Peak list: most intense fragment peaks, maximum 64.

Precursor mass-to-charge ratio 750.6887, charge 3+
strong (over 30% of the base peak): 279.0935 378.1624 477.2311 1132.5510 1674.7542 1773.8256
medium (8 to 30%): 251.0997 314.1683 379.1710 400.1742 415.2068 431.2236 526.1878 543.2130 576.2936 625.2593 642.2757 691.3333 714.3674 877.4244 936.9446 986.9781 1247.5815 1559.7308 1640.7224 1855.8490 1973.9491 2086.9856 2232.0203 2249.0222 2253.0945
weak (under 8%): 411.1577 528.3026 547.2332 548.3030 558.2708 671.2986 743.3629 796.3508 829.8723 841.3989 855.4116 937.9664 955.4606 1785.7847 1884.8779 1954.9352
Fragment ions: 415.2068 [y3 +HMK]; 528.3026 [y4 +I]; 714.3674 [y5 +W]; 877.4244 [y6 +Y]; 1132.5510 [y9 +PGT]; 1247.5815 [y10 +N[Deamidated]]; 1674.7542 [y14]; 1773.8256 [y15 +V]; 936.9446 [y16++ +V]; 2086.9856 [y18 +DV]; 279.0935 [b2 +YD]; 378.1624 [b3 +V]; 477.2311 [b4 +V]; 576.2936 [b5 +V]; 986.9781 [b17++]; 558.2708 [y9-NH3++]; 1855.8490 [y16-NH3]; 743.3629 [b7-H2O]; 1954.9352 [b17-H2O]; 251.0997 [a2]; 548.3030 [a5]; 314.1683 [internal DVV]
Hits: {"YDVVVNANQN[Deamidated]PGTYWIHMK": "leaning", "YDVVVN[Deamidated]ANQNPGTYWIHMK": "doubtful"}
Protein: Laccase BP76 (A0A0S3AND7) | Residues: 332-350 | Neutral mass: 2249.044 Da

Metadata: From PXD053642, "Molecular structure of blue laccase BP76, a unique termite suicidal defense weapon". Organism: Neocapritermes taracua. Experimental condition: material: purified blue laccase BP76 protein; extract: LysC and trypsin digest. Proteins were digested with trypsin. Mass spectrometer used: timsTOF SCP.